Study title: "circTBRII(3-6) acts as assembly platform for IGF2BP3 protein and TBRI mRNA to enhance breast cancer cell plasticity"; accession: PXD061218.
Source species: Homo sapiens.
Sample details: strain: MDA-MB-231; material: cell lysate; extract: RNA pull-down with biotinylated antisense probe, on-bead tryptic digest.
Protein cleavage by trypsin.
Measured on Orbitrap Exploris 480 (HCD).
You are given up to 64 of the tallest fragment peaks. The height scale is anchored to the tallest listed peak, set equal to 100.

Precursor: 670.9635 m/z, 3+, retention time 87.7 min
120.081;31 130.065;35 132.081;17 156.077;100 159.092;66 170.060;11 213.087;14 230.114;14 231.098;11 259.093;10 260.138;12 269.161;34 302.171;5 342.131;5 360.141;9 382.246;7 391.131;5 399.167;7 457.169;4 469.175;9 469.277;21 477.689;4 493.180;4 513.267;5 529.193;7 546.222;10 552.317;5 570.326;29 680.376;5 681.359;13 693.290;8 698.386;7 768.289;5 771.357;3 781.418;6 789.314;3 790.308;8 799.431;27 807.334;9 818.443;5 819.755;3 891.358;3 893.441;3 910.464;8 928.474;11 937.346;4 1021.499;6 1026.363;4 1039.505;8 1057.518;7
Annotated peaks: y1 (156.08), y2 (269.16), y3 (382.25), y4 (469.28), y5 (570.33), y6 (698.39), y7 (799.43), y8 (928.47), y9 (1057.52), b4 (546.22), b5 (693.29), b6 (807.33), y5-H2O (552.32), y6-H2O (680.38), y6-NH3 (681.36), y7-H2O (781.42), y8-H2O (910.46), y9-H2O (1039.51), b3-H2O (399.17), b6-H2O (789.31), b6-NH3 (790.31), b7-NH3 (937.35), a2 (260.14), int. TE-H2O (213.09), int. TQ (230.11), int. TE (231.10), int. EE (259.09), int. TSL (302.17), int. TEE-H2O (342.13), int. TEE (360.14), int. NM(+15.99)E (391.13), imm. F (120.08), imm. W (159.09)
Potential peptides: {"WTEEFNM(+15.99)EETQTSLLH": "99%"}
Monoisotopic mass: 2009.8677 Da | Precursor error: +0.5 ppm | Backbone bonds with an ion: 12 of 15 | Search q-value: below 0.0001 | From protein: DNA mismatch repair protein Msh3 (MSH3, P20585) | Species: Homo sapiens | Measured neutral mass: 2009.869 Da